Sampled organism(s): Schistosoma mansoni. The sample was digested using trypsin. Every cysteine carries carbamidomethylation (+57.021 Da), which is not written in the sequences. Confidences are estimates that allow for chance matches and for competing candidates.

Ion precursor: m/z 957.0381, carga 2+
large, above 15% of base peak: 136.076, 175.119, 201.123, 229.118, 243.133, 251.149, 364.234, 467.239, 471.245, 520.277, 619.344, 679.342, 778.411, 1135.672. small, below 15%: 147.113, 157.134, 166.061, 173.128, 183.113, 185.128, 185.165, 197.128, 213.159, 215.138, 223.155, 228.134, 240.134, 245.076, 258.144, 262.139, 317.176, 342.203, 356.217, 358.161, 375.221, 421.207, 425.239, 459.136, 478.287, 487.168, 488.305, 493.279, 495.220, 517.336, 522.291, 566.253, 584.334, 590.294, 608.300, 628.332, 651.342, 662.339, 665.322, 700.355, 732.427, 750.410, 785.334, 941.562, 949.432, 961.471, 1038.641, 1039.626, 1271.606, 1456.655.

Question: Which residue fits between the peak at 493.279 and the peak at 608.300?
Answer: Spacing 115.021 -> aspartate (D), residue mass 115.027.

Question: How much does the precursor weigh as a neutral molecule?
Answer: By the relation M = (m/z − 1.00728) × 2, M is 1912.062 Da.

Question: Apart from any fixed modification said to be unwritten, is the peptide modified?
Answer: No modification to report.

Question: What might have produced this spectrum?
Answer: {"LHLEDAVPPPEVVISGLK": "99%"}

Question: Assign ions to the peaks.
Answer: 1135.672 -> y11, 251.149 -> b2, 679.342 -> b6, 364.234 -> b3, 778.411 -> b7, 520.277 -> int. PPPEV, 619.344 -> int. PPPEVV, 147.113 -> y1, 223.155 -> a2, 608.300 -> b5, 522.291 -> int. PPEVV, 651.342 -> a6, 358.161 -> int. LED, 425.239 -> int. PEVV, 590.294 -> b5-H2O, 421.207 -> int. PPPE, 750.410 -> a7, 493.279 -> b4, 517.336 -> y5, 258.144 -> int. ISG, 495.220 -> int. HLED, 941.562 -> y9, 240.134 -> int. ISG-H2O

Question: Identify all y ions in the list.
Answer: y1, y5, y9 and y11.

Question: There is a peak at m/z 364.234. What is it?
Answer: The signal at m/z 364.234 is annotated b3: the first 3 residues (LHL), charge 1+.